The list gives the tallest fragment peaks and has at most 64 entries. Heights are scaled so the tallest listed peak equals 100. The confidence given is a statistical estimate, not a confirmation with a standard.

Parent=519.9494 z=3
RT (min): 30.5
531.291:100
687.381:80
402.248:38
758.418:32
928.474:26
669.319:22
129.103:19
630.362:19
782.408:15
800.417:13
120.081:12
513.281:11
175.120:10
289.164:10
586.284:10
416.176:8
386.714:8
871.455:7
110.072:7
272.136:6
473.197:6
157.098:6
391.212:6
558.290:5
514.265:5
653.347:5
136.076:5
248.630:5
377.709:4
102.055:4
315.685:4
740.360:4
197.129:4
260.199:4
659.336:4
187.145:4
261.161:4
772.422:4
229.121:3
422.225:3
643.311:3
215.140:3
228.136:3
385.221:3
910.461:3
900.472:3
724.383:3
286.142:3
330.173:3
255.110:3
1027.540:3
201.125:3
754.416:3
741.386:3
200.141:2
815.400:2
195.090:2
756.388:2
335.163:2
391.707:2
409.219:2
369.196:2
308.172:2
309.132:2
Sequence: FMHGLTLAGVELNR, 99%
PTMs: none; Molecular formula: C69H112N20O19S; Calculated monoisotopic mass: 1556.8133 Da; Precursor mass error: +8.4 ppm; Explained intensity: 86%; Backbone bonds with an ion: 10 of 13; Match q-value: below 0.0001; From protein: Large ribosomal subunit protein bL20 (rplT, Q728R8); Residues: 78-91; Stretches of unproven order: F1-H3, T6-L7
Annotated peaks:
| m/z | ion |
|---|---|
| 102.055 | Imm-E |
| 110.072 | Imm-H |
| 120.081 | Imm-F |
| 129.103 | int. GV-CO |
| 157.098 | int. GV |
| 175.120 | y(1)+ |
| 187.145 | int. LT-CO |
| 195.090 | int. HG |
| 197.129 | int. LT-H2O |
| 200.141 | int. LN-CO |
| 201.125 | int. VE-CO |
| 215.140 | int. LT |
| 228.136 | int. LN |
| 229.121 | int. VE |
| 272.136 | y(2)-NH3+ |
| 286.142 | int. GVE |
| 289.164 | y(2)+ |
| 308.172 | int. HGL |
| 315.685 | y(5)++ |
| 335.163 | b(6)-H2O++ |
| 385.221 | y(3)-NH3+ |
| 391.707 | b(7)-H2O++ |
| 402.248 | y(3)+ |
| 409.219 | int. HGLT |
| 416.176 | b(3)+ |
| 473.197 | b(4)+ |
| 513.281 | y(4)-H2O+ |
| 531.291 | y(4)+ |
| 558.290 | a(5)+ |
| 586.284 | b(5)+ |
| 630.362 | y(5)+ |
| 669.319 | b(6)-H2O+ |
| 687.381 | y(6)+ |
| 741.386 | y(7)-NH3+ |
| 758.418 | y(7)+ |
| 772.422 | a(7)+ |
| 782.408 | b(7)-H2O+ |
| 800.417 | b(7)+ |
| 871.455 | b(8)+ |
| 910.461 | b(9)-H2O+ |
| 928.474 | b(9)+ |
| 1027.540 | b(10)+ |

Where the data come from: The study's record names Nitratidesulfovibrio vulgaris str. Hildenborough and Methanococcus maripaludis S2. Conditions of this sample: material: whole cells; medium: CCMA medium, anaerobic, 37 °C; time: stationary phase. Digestion was done with trypsin. Spectra from Orbitrap Exploris 480, fragmentation method HCD.